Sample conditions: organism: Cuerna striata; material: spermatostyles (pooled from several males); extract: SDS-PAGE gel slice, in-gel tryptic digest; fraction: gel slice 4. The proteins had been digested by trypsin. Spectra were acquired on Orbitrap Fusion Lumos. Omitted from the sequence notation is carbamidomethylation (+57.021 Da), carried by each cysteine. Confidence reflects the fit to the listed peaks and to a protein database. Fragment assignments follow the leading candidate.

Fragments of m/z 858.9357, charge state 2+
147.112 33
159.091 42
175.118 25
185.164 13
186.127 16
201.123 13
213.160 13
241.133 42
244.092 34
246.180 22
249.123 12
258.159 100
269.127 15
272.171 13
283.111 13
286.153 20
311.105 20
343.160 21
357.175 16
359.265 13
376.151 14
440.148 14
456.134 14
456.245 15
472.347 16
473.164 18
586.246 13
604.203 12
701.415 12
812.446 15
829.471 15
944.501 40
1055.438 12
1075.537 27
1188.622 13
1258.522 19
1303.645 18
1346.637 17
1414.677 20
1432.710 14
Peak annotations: y1 +K (147.112); y2 +V (246.180); y3 +L (359.265); y4 +L (472.347); y6 +ND (701.415); y7 +Q (829.471); y8 +D (944.501); y9 +M (1075.537); y10 +L (1188.622); y11 +D (1303.645); b2 +WV (286.153); y7-NH3 (812.446); y12-NH3 (1414.677); a2 (258.159); int(LV-CO) (185.164); int(LV) (213.160); int(QD) (244.092); int(VQD) (343.160); int(QDL) (357.175); int(VQDL) (456.245); int(DQND) (473.164); immonium W (159.091)
Proposed peptide: WVQDLMDQNDLLVK
Estimated probability: 99%
Elemental formula: C76H121N19O24S
Monoisotopic mass: 1715.8553 Da
Explained intensity: 64%
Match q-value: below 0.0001
Protein: Uncharacterized protein (g.40246, A0A1B6GFT0)
Location: 51-64
Precursor neutral mass: 1715.857 Da